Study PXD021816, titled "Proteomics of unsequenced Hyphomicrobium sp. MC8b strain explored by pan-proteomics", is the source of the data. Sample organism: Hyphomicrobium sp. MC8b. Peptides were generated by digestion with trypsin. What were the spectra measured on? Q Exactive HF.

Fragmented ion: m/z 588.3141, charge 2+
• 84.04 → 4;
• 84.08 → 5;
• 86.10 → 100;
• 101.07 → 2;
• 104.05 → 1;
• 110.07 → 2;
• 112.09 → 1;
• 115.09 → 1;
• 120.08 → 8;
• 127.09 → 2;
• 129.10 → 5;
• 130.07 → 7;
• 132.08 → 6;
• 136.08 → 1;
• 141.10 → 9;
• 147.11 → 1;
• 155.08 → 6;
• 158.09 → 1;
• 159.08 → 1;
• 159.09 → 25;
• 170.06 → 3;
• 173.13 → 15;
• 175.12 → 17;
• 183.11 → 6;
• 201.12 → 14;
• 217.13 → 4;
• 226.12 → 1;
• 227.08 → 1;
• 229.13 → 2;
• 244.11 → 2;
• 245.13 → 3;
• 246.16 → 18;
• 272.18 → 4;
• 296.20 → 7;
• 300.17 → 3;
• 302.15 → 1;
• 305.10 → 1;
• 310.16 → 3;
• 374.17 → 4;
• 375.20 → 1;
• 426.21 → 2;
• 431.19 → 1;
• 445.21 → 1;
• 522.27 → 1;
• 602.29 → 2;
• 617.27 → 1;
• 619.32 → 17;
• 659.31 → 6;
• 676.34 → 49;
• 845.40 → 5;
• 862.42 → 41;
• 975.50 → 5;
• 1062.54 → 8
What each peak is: 175.12 y1 +R, 246.16 y2 +A, 375.20 y3 +E, 522.27 y4 +F, 619.32 y5 +P, 310.16 y5^2+, 676.34 y6 +G, 862.42 y7 +W, 975.50 y8 +I, 1062.54 y9 +S, 201.12 b2 +IS, 158.09 y1-NH3, 229.13 y2-NH3, 602.29 y5-NH3, 659.31 y6-NH3, 845.40 y7-NH3, 183.11 b2-H2O, 296.20 b3-H2O, 173.13 a2, 127.09 GP-CO internal, 155.08 GP internal, 217.13 PF-CO internal, 244.11 WG internal, 245.13 PF internal, 272.18 IW-CO internal, 300.17 IW internal, 302.15 GPF internal, 374.17 PFE internal, 431.19 GPFE internal, 445.21 PFEA internal, 84.04 imm E-H2O, 86.10 imm L/I, 112.09 imm R-NH3, 120.08 imm F, 159.09 imm W
Sequence: ISIWGPFEAR (high, 99%)
Modified residues: none; Chemical formula: C56H82N14O14; Theoretical neutral mass: 1174.6135 Da; Backbone bonds with an ion: 9 of 9; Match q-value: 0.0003; Observed mass: 1174.614 Da; Residues the ladder does not order: none